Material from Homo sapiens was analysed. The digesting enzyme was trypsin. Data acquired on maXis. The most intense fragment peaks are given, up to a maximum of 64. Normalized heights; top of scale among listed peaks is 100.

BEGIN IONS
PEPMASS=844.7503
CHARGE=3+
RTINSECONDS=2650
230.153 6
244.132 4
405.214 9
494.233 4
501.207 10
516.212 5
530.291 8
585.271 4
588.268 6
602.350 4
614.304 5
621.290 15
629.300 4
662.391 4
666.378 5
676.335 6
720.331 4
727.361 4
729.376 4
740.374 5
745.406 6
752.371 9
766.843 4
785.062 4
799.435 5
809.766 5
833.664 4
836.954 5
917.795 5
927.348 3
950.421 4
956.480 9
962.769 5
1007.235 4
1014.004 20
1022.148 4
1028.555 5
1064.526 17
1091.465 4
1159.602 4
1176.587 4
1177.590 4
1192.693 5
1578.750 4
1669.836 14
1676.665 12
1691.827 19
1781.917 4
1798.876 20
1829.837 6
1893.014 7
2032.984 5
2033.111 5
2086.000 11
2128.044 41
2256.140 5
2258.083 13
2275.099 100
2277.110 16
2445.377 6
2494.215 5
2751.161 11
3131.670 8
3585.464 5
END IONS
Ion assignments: 1028.555 y9+; 1669.836 y15+; 1798.876 y16+ +E; 956.480 y17++ +L; 1014.004 y18++ +D; 2128.044 y19+ +T; 1064.526 y19++; 2275.099 y20+ +F; 405.214 b3+ +(+57.02)-SLF; 621.290 b5+ +TD; 2258.083 y20-NH3+; 230.153 a2+
Match: (+57.02)-SLFTDLEAENDVLHC(+57.02)VAFAVPK
Probability: 35%
Could also be: other, 65%
Observed mass: 2531.229 Da